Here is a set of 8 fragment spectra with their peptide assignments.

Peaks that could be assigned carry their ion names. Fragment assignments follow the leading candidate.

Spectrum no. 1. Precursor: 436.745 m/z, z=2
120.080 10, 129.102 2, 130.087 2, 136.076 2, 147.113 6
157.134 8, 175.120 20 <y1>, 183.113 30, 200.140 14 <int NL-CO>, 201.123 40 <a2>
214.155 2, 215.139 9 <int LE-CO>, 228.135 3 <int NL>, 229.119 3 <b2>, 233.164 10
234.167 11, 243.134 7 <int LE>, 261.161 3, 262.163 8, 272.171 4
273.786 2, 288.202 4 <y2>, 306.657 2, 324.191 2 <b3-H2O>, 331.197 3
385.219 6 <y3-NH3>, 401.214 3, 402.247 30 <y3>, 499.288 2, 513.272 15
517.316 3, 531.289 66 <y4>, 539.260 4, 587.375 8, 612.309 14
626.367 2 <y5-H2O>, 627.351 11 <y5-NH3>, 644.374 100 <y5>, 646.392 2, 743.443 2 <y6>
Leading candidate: EVLENLR (strong)
Calculated monoisotopic mass: 871.4763 Da
Bond coverage: 6 of 6
Order not shown by the fragments: none

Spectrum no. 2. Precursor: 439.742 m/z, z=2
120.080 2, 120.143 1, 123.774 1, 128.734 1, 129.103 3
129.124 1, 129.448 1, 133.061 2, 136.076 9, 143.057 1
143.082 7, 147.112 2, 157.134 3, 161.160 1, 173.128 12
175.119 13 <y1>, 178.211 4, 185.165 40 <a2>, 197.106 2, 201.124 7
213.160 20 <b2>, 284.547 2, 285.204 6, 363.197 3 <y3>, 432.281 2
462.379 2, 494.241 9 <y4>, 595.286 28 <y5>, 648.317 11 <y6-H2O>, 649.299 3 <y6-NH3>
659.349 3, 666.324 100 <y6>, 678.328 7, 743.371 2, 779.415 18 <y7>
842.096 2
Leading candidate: VLATMTSR (strong)
Calculated monoisotopic mass: 877.4691 Da
Bond coverage: 6 of 7
Order not shown by the fragments: T6-S7

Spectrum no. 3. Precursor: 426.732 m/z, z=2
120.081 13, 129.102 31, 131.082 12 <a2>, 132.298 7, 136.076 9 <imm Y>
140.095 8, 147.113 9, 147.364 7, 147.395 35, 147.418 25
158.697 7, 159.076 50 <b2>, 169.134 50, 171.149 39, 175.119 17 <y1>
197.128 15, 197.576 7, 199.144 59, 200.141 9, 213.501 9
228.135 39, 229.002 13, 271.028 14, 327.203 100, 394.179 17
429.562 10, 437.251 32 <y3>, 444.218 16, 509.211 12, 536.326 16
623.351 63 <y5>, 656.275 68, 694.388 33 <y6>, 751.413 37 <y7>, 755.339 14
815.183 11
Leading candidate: TGASVYVR (strong)
Calculated monoisotopic mass: 851.4501 Da
Bond coverage: 5 of 7
Order not shown by the fragments: S4-V5, Y6-V7

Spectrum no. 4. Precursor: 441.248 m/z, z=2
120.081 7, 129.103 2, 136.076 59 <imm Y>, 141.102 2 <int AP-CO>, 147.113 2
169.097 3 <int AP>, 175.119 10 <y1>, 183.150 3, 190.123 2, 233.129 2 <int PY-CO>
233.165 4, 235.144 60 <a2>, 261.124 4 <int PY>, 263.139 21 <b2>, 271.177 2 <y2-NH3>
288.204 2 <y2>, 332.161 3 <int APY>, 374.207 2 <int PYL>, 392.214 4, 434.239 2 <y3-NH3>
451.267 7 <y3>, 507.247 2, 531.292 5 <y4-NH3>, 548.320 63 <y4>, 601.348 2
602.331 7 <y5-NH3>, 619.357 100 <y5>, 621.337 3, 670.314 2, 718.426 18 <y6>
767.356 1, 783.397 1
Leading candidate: YVAPYLR (strong)
Calculated monoisotopic mass: 880.4807 Da
Bond coverage: 6 of 6
Order not shown by the fragments: none

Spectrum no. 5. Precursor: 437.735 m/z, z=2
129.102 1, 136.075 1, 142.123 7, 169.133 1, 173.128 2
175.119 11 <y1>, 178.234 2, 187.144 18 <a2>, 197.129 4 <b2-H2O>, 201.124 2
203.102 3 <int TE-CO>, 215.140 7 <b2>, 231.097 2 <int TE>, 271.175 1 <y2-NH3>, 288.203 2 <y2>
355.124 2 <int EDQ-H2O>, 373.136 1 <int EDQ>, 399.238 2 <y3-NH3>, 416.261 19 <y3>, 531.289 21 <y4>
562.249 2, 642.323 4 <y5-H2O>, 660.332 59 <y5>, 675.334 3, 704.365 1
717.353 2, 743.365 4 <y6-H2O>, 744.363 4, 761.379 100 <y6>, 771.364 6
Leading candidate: ITEDQLR (strong)
Calculated monoisotopic mass: 873.4556 Da
Bond coverage: 6 of 6
Order not shown by the fragments: none

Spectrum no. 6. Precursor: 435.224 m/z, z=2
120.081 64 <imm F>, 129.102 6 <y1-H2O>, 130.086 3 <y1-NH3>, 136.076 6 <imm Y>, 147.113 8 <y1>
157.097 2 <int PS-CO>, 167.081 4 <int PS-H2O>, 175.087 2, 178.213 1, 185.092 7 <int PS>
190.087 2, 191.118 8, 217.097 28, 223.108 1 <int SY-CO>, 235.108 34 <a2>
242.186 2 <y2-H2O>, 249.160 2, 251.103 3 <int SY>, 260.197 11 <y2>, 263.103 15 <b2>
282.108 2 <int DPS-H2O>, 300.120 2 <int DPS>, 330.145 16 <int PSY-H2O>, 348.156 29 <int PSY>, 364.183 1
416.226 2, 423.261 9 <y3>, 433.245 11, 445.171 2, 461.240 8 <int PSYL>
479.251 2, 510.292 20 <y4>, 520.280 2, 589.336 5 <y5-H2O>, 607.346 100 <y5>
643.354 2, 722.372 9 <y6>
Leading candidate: FDPSYLK (strong)
Calculated monoisotopic mass: 868.4331 Da
Bond coverage: 6 of 6
Order not shown by the fragments: none

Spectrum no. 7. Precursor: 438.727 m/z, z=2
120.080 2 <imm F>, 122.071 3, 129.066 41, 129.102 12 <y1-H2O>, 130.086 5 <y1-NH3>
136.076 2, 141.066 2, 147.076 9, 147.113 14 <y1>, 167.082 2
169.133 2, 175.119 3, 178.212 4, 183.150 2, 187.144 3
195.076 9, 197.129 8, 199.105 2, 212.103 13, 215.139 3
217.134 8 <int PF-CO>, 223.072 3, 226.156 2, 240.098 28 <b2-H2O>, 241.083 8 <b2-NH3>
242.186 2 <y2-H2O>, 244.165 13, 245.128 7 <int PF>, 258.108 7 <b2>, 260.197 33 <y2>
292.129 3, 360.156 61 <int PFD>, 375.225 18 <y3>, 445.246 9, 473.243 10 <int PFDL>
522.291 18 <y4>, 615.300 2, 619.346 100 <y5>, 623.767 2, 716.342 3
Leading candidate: EQPFDLK (strong)
Calculated monoisotopic mass: 875.4389 Da
Bond coverage: 5 of 6
Order not shown by the fragments: E1-Q2

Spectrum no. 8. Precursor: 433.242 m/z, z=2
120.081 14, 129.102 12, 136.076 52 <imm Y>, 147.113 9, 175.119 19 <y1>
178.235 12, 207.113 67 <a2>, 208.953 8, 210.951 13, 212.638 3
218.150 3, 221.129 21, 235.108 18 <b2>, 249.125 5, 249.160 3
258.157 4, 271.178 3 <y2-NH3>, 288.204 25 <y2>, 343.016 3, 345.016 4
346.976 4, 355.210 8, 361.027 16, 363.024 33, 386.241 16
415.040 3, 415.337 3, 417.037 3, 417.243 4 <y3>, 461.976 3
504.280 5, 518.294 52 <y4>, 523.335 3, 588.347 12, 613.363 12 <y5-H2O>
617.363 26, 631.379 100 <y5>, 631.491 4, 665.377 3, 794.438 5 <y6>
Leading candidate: AYLTEIR (strong); or AYLTELR (very weak)
I/L variants: identical fragment masses.
Calculated monoisotopic mass: 864.4705 Da
Bond coverage: 6 of 6
Order not shown by the fragments: none

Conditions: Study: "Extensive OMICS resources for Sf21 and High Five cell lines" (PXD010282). The study's record names Spodoptera frugiperda and Trichoplusia ni. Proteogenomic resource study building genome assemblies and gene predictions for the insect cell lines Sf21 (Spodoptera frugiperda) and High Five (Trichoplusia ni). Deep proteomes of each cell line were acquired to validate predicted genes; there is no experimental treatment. Sample conditions: strain: High Five; material: cells; extract: tryptic peptides, high pH reversed-phase prefractionated; method: MaxQuant Andromeda peak list, HCD FTMS. The peptides result from digestion with trypsin. The peak lists were processed by MaxQuant, which moves fragments of known charge to their 1+ m/z.